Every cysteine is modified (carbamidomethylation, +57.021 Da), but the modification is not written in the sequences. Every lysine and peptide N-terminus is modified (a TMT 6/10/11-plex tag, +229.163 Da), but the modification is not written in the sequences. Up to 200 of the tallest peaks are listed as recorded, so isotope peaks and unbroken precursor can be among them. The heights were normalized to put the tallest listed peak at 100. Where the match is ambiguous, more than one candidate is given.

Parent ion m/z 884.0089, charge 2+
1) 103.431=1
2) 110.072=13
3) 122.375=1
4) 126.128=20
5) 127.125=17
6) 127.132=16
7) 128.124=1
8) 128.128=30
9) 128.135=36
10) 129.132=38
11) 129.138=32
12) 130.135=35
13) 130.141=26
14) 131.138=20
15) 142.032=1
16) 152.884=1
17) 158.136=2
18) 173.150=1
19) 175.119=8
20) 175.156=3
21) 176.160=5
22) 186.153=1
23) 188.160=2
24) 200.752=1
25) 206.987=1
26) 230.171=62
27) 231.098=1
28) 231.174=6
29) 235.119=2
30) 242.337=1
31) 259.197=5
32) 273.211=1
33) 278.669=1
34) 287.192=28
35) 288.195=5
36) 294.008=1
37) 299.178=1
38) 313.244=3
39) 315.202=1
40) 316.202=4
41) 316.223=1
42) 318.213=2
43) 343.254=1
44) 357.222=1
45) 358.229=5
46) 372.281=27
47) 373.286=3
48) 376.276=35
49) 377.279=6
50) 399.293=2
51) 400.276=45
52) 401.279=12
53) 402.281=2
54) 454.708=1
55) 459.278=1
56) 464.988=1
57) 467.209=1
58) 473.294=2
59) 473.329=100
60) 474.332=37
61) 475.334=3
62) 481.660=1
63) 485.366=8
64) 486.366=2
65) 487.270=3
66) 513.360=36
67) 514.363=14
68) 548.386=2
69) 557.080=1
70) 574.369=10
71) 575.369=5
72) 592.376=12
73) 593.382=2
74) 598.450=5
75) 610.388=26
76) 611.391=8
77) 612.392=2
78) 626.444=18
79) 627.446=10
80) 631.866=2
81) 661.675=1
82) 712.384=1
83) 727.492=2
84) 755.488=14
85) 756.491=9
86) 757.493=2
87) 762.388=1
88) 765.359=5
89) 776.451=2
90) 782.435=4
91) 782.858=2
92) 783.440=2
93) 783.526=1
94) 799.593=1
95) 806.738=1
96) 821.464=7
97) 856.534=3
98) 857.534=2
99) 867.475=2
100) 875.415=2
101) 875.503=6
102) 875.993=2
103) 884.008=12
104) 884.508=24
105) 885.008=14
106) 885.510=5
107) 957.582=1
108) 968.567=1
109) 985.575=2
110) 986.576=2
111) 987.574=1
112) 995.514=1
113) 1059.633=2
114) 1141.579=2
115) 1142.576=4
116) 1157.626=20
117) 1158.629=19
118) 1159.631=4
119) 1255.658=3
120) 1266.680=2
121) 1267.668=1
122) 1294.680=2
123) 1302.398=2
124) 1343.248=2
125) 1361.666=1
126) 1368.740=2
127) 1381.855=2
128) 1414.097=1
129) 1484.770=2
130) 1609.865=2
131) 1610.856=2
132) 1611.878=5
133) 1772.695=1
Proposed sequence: GIIIETEGDHPK (confidence 99%)
Modified residues: only the fixed ones | Calculated monoisotopic mass: 1765.9980 Da | Error: +3.0 ppm | Share of listed intensity explained: 86% | Cleavages seen: 10 of 11 | Source protein: Sodium/calcium exchanger 3 (Slc8a3, S4R2P9) | Measured neutral mass: 1766.003 Da | Order not shown by the fragments: G8-D9
Peak annotations:
immonium H: 110.072
tag reporter: 126.128
tag reporter: 127.125
tag reporter: 127.132
tag reporter: 128.124
tag reporter: 128.128
tag reporter: 128.135
tag reporter: 129.132
tag reporter: 129.138
tag reporter: 130.135
tag reporter: 130.141
tag reporter: 131.138
whole tag: 230.171
internal ET: 231.098
whole tag isotope: 231.174
internal HP: 235.119
a1+: 259.197
b1+: 287.192
b1+ isotope: 288.195
a2+: 372.281
a2+ isotope: 373.286
y1+: 376.276
y1+ isotope: 377.279
b2+: 400.276
b2+ isotope: 401.279
b2+ 2nd isotope: 402.281
y2+: 473.329
y2+ isotope: 474.332
y2+ 2nd isotope: 475.334
a3+: 485.366
a3+ isotope: 486.366
b3+: 513.360
b3+ isotope: 514.363
y3-H2O+: 592.376
y3-H2O+ isotope: 593.382
a4+: 598.450
y3+: 610.388
y3+ isotope: 611.391
y3+ 2nd isotope: 612.392
b4+: 626.444
b4+ isotope: 627.446
a5+: 727.492
b5+: 755.488
b5+ isotope: 756.491
b5+ 2nd isotope: 757.493
y5+: 782.435
y5+ isotope: 783.440
b6+: 856.534
b6+ isotope: 857.534
precursor++: 884.008
precursor++ isotope: 884.508
precursor++ 2nd isotope: 885.008
precursor++ 3rd isotope: 885.510
a7+: 957.582
b7+: 985.575
b7+ isotope: 986.576
b7+ 2nd isotope: 987.574
y8+: 1141.579
b9+: 1157.626
b9+ isotope: 1158.629
b9+ 2nd isotope: 1159.631
b10+: 1294.680

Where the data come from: This sample is of Mus musculus origin. Sample conditions: strain: C57BL/6 background; material: tibialis anterior muscle; health: mixed: healthy and Duchenne muscular dystrophy models; time: 16 weeks of age; multiplexed genotypes: wild type, mdx, mdx52 (3 mice each); fraction: IEF fraction 63. Peptides were produced with trypsin as the protease. MS2 spectra: HCD, acquired on Q Exactive.